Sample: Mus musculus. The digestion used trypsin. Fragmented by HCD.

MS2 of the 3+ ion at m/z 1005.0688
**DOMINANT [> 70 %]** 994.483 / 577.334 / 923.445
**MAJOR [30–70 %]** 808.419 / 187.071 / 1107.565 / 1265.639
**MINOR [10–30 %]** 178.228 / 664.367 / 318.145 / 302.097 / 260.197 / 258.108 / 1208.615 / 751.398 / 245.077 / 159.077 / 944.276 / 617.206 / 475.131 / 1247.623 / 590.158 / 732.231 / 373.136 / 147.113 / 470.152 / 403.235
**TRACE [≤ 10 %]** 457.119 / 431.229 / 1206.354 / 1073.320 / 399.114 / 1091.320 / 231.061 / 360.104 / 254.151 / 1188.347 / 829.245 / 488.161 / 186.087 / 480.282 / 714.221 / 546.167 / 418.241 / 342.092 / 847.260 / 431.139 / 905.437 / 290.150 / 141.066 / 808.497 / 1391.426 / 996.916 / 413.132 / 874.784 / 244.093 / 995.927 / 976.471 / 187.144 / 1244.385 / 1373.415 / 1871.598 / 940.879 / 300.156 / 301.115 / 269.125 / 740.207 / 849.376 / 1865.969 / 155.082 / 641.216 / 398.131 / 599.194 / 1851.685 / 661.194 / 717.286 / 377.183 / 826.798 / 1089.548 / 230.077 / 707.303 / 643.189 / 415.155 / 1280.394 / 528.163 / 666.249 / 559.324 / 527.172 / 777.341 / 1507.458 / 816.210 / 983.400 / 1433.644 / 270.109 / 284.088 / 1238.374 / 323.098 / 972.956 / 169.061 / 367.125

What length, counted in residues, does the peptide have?
The peptide has 29 residues.

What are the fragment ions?
147.11 y1 +K
260.20 y2 +L
480.28 y4 +GY
577.33 y5 +P
664.37 y6 +S
751.40 y7 +S
808.42 y8 +G
923.45 y9 +D
994.48 y10 +A
1107.57 y11 +L
1208.62 y12 +T
1265.64 y13 +G
187.07 b2 +GE
258.11 b3 +A
373.14 b4 +D
488.16 b5 +D
617.21 b6 +E
732.23 b7 +D
847.26 b8 +D
1091.32 b10 +DE
1206.35 b11 +D
1391.43 b13 +GQ
905.44 y9-H2O
976.47 y10-H2O
1089.55 y11-H2O
1247.62 y13-H2O
169.06 b2-H2O
470.15 b5-H2O
599.19 b6-H2O
714.22 b7-H2O
829.25 b8-H2O
944.28 b9-H2O
1073.32 b10-H2O
1188.35 b11-H2O
1373.42 b13-H2O
159.08 a2
155.08 internal-PG
186.09 internal-GQ
230.08 internal-DN
231.06 internal-DD
244.09 internal-QD
245.08 internal-DE
300.16 internal-LAD
301.12 internal-DGQ
302.10 internal-ADD
318.15 internal-PGY
342.09 internal-DDE-H2O
360.10 internal-DDE
415.16 internal-GQDN
431.14 internal-EADD
431.23 internal-PGYL
475.13 internal-DDED

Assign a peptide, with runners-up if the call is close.
#1 GEADDEDDDEDGQDNQGTLADGSSPGYLK [0.99]

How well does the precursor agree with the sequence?
Calculated m/z: 1005.0694; error: -0.6 ppm.

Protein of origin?
Protein polybromo-1 (Pbrm1, Q8BSQ9), residues 155 to 183.

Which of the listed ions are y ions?
y1, y2, y4, y5, y6, y7, y8, y9, y10, y11, y12 and y13.